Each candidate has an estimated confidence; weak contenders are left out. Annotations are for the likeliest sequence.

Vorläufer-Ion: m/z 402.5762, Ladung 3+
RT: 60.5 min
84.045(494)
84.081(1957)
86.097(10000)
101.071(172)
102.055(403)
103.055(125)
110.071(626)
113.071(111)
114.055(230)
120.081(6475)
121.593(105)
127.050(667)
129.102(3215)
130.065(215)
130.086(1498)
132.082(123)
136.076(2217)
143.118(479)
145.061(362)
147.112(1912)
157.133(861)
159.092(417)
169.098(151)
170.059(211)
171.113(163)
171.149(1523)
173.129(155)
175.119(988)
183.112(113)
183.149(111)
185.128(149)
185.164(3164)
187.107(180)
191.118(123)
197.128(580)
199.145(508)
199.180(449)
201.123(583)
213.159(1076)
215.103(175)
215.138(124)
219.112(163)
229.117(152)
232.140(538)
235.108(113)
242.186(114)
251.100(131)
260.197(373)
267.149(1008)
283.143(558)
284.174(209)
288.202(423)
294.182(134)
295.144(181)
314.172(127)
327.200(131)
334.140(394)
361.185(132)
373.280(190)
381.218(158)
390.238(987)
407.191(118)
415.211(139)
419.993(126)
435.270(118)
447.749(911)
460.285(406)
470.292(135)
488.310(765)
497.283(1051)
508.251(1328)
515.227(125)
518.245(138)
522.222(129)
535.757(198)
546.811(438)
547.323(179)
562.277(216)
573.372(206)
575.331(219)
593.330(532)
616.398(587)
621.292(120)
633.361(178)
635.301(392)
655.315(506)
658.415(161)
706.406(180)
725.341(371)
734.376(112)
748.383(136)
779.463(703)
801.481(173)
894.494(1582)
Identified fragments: 147.112 (y1 +K), 260.197 (y2 +L), 373.280 (y3 +I), 488.310 (y4 +D), 616.398 (y5 +K), 779.463 (y6 +Y), 390.238 (y6(2+)), 894.494 (y7 +D), 447.749 (y7(2+)), 497.283 (y8(2+) +V), 213.159 (b2 +IV), 129.102 (y1-H2O), 130.086 (y1-NH3), 242.186 (y2-H2O), 470.292 (y4-H2O), 185.164 (a2), 171.149 (int(VV-CO)), 187.107 (int(VD-CO)), 199.145 (int(VV)), 201.123 (int(DI-CO)), 215.103 (int(VD)), 229.117 (int(DI)), 314.172 (int(VVD)), 407.191 (int(DYK)), 522.222 (int(DYKD)), 84.081 (imm(K-NH3)), 86.097 (imm(L/I)), 136.076 (imm(Y))
ID: IVVDYKDILK
Estimated probability: 99%
Modified residues: none; Error: +0.0 ppm; Cleavages seen: 8 of 9; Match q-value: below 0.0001; Measured neutral mass: 1204.707 Da; Stretches of unproven order: I1-V2

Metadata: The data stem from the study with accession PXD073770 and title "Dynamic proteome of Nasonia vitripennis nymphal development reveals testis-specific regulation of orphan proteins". Sample: Nasonia vitripennis. Protease for the digest: trypsin. Analysis was carried out on Q Exactive HF.